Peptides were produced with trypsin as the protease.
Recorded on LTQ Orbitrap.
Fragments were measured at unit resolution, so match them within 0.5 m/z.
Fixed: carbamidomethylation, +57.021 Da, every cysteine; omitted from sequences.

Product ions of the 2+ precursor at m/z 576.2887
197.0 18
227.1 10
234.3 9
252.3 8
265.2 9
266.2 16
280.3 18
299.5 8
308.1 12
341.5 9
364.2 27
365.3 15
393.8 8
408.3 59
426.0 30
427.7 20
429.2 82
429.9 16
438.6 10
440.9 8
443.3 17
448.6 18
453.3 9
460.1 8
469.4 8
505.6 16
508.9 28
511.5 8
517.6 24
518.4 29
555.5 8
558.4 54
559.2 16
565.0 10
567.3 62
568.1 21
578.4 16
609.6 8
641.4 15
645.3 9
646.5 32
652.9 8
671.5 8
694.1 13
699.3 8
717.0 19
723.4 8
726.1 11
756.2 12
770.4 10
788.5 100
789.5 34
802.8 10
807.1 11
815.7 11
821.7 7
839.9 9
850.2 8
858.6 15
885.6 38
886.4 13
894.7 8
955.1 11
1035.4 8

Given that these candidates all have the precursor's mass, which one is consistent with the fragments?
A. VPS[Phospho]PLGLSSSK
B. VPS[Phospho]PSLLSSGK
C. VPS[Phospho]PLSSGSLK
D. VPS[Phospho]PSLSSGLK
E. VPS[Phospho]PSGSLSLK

A fits best.

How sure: high, 99%
Fragment matches:
  234.3 y2
  252.3 y5-H2O++
  266.2 b3-H3PO4
  364.2 b3
  408.3 y4
  429.2 y9-H3PO4++
  443.3 b4-H2O
  469.4 y9-H2O++
  567.3 prec-H2O++
  578.4 y6
  646.5 b7-H3PO4
  788.5 y8
  789.5 y8 isotope